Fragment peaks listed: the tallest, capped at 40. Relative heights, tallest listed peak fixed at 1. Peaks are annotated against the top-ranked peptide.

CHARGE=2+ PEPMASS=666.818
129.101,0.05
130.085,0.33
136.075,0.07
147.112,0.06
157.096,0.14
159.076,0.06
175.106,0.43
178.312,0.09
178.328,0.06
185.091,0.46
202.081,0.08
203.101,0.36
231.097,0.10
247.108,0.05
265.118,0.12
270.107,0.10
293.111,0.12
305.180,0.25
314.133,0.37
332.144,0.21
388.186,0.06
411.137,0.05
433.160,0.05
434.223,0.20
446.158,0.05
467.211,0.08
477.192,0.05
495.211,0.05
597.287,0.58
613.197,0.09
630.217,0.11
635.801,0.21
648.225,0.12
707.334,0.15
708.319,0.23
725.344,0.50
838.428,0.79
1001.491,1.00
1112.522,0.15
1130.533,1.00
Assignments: 147.11 -> y1, 305.18 -> y3, 434.22 -> y4, 597.29 -> y5, 725.34 -> y6, 838.43 -> y7, 1001.49 -> y8, 1130.53 -> y9, 203.10 -> b2, 332.14 -> b3, 495.21 -> b4, 129.10 -> y1-H2O, 130.09 -> y1-NH3, 707.33 -> y6-H2O, 708.32 -> y6-NH3, 1112.52 -> y9-H2O, 185.09 -> b2-H2O, 314.13 -> b3-H2O, 477.19 -> b4-H2O, 175.11 -> a2, 467.21 -> a4, 159.08 -> internal GT, 231.10 -> internal TE, 265.12 -> internal EY-CO, 293.11 -> internal EY, 136.08 -> Y immonium
Candidate sequences:
#1 TTEYLQYEGTK | 99%
Modifications: none
Explained intensity: 86%
Neutral mass: 1331.621 Da
Specificity: one end was not made by the enzyme

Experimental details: The study covers Yarrowia lipolytica and Rhodotorula toruloides. Experimental condition: strain: IFO0880; material: cells; method: label-free data-dependent acquisition, Orbitrap Fusion Lumos. The protease here was trypsin. Frag. method: HCD.